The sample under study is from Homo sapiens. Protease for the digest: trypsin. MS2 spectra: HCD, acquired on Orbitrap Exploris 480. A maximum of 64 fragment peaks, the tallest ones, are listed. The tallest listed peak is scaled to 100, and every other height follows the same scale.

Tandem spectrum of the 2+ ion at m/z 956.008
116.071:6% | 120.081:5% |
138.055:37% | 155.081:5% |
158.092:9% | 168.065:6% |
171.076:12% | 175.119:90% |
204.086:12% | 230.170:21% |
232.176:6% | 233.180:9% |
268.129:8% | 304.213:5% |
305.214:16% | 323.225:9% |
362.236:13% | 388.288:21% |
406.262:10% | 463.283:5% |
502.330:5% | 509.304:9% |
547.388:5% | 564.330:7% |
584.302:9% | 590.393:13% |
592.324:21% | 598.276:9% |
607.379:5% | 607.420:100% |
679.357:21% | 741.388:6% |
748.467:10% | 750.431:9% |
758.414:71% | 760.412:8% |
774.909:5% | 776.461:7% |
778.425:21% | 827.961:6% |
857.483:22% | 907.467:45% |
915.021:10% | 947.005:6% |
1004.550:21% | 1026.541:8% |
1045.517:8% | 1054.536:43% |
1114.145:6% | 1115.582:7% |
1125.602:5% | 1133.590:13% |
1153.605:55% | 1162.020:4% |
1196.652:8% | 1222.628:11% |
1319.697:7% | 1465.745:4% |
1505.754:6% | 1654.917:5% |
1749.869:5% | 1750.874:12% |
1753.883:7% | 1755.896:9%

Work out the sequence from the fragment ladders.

At charge 2+, a precursor m/z of 956.008 gives a neutral mass of 1910.001 Da.

Start at 19.018 (water plus a proton) and follow the y series from the C-terminus:
y1 175.119: +156.101 = R
y2 607.420: +432.301 = K(+304.21)
y3 758.414: +150.994 = C(+47.98)
y4 857.483: +99.069 = V
y5 1004.550: +147.067 = F
y6 1133.590: +129.040 = E
y8 1319.697: +186.107 = a gap that fits S + V (order open)
y10 1505.754: +186.057 = a gap that fits A + D, or E + G (order open)
Interval from the last y ion to the full peptide (MH+): 405.25 = T with the terminal +304.21

b series | from N-terminus | start H+ (1.007):
b1 406.262: +405.255 = T with the terminal +304.21
b2 463.283: +57.021 = G
b3 592.324: +129.041 = E
b4 679.357: +87.033 = S
b5 778.425: +99.068 = V
b6 907.467: +129.042 = E
b7 1054.536: +147.069 = F
b8 1153.605: +99.069 = V
End of the b ladder to MH+ - H2O: 739.39 = an unresolved gap

The match is [+304.2071]-TGESVEFVC[+47.9847]K[+304.2071]R (calculated mass 1910.006 Da).

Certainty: 0.90
Ions assigned: 120.081 is Imm-F, 158.092 is y1-NH3, 175.119 is y1, 305.214 is whole tag, 406.262 is b1, 463.283 is b2, 564.330 is a3, 584.302 is int. C[+47.9847]K[+304.2071], 590.393 is y2-NH3, 592.324 is b3, 607.420 is y2, 679.357 is b4, 741.388 is y3-NH3, 750.431 is a5, 758.414 is y3, 760.412 is b5-H2O, 778.425 is b5, 857.483 is y4, 907.467 is b6, 947.005 is prec-H2O^2+, 1004.550 is y5, 1026.541 is a7, 1054.536 is b7, 1115.582 is y6-H2O, 1125.602 is a8, 1133.590 is y6, 1153.605 is b8, 1319.697 is y8, 1505.754 is y10